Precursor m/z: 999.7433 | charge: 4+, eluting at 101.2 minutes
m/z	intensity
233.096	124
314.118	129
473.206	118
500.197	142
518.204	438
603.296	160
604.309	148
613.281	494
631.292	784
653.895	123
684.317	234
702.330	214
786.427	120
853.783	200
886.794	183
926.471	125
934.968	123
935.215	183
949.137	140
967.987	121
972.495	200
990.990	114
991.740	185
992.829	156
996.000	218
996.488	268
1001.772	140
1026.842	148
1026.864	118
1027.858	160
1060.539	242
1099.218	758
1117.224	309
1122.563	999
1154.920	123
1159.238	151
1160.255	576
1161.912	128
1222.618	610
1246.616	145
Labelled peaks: a2 (233.096); b3-H2O (314.118); b4-H2O (500.197); b4 (518.204); a5 (603.296); b5-H2O (613.281); b5 (631.292); b6-H2O (684.317); b6 (702.330); y28+++ (972.495); y29+++ (1026.864); y30+++ (1060.539); y32+++ (1122.563); y33+++ (1160.255)
ID: EMAWIADTYASTVGWEEIHANGC[+57.0215]VTGKPILVGGIHGR (prob. 0.60)

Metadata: The sample analysed here came from Adineta vaga. Conditions of this sample: material: whole animal soluble protein extract. Protein cleavage by trypsin. Measured on timsTOF Pro.